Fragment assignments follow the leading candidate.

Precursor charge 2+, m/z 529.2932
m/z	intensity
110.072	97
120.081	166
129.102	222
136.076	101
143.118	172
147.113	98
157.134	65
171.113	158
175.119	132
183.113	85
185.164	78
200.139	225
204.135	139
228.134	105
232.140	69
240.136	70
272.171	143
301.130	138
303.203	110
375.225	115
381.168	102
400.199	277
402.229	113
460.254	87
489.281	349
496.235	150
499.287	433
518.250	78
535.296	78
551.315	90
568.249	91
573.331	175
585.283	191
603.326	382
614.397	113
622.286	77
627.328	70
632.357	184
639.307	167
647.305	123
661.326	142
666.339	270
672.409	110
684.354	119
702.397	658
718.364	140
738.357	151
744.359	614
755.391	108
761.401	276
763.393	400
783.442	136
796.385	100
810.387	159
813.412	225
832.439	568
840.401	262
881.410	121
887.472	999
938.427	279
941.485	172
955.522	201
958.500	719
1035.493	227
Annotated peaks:
y1-H2O: 129.102
a2: 143.118
y1: 147.113
b2: 171.113
a3: 200.139
y2: 204.135
b3: 228.134
y3: 303.203
int VNW: 400.199
y4: 489.281
y5: 603.326
y6: 702.397
b7-NH3: 738.357
b7: 755.391
y8: 887.472
y9-NH3: 941.485
y9: 958.500
Proposed sequence: VAGQVNWVGK, probability 0.99
Formula: C48H76N14O13; Monoisotopic mass: 1056.5716 Da; Cleavages seen: 9 of 9; Protein: HotDog ACOT-type domain-containing protein (PPAR00522_LOCUS14654, A0A7S0V8N1); Order taken from the database: none
Probably co-isolated: NLAETGVLDK (2+, m/z 530.29): y3 375.225, y6 632.357, y7 761.401, y8 832.439

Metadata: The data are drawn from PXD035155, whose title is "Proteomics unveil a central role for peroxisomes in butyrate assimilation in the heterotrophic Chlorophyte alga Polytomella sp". This one is from Polytomella sp. SAG 198.80. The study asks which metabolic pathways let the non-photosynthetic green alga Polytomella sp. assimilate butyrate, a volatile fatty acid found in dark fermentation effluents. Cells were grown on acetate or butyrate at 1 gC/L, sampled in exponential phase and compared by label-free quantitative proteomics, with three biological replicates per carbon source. The sample: strain: SAG 198.80; material: cells; medium: HBP medium with butyrate (1 gC/L); time: exponential growth phase. Cleaved with trypsin. Source instrument: Q Exactive HF.